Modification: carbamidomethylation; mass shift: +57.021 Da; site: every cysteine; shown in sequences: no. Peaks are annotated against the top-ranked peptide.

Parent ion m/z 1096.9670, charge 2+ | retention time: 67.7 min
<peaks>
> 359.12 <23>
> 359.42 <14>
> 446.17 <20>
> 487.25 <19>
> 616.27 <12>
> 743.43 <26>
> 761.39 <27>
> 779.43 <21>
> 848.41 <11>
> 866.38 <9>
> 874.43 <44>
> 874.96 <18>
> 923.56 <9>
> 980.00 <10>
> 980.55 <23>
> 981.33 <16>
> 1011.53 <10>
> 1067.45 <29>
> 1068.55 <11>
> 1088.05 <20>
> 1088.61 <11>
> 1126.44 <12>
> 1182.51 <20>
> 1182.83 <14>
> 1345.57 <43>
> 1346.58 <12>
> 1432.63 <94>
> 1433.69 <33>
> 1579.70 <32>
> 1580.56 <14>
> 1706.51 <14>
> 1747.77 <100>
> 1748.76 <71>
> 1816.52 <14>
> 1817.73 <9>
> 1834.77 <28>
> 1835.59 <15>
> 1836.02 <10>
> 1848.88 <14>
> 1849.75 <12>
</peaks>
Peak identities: y16 at 1747.77, y13 at 1432.63, y16 isotope at 1748.76, y16++ at 874.43, y12 at 1345.57, y13 isotope at 1433.69, y14 at 1579.70, y10 at 1067.45, b17 at 1834.77, b7 at 761.39, b7-H2O at 743.43, y9 at 980.55, y3 at 359.12, y6 at 779.43, prec-H2O++ at 1088.05, y11 at 1182.51, b4 at 446.17, y4 at 487.25, b17 isotope at 1835.59, y17 at 1848.88, y14 isotope at 1580.56, y12 isotope at 1346.58, y17 isotope at 1849.75, b10 at 1126.44, y5 at 616.27, b8 at 848.41, y10 isotope at 1068.55, b9 at 1011.53, y18-H2O++ at 980.00, y8 at 923.56, y7 at 866.38
Possible peptides:
  SEQTPAFSYDSGGSYEQPSR (confidence 99%)
Modified residues: none; Elemental formula: C93H133N25O37; Theoretical neutral mass: 2191.9294 Da; Precursor error: -4.5 ppm; Intensity explained: 87%; Cleavages seen: 14 of 19; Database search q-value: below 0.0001; From protein: Reactive oxygen species modulator 1 (AB1Y20_012756, A0AB34ILE9); Protein positions: 66-85; Organism: Prymnesium parvum; Neutral mass: 2191.919 Da; Residues the ladder does not order: S1-Q3, P5-A6, P18-R20

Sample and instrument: Species: Prymnesium parvum. The sample: strain: 12B1; material: lyophilized cell pellet; extract: tryptic peptides (urea/SDS lysate). The digest was prepared with trypsin. Acquired on Orbitrap Fusion with CID. Expect fragment mass errors of up to 0.5 m/z.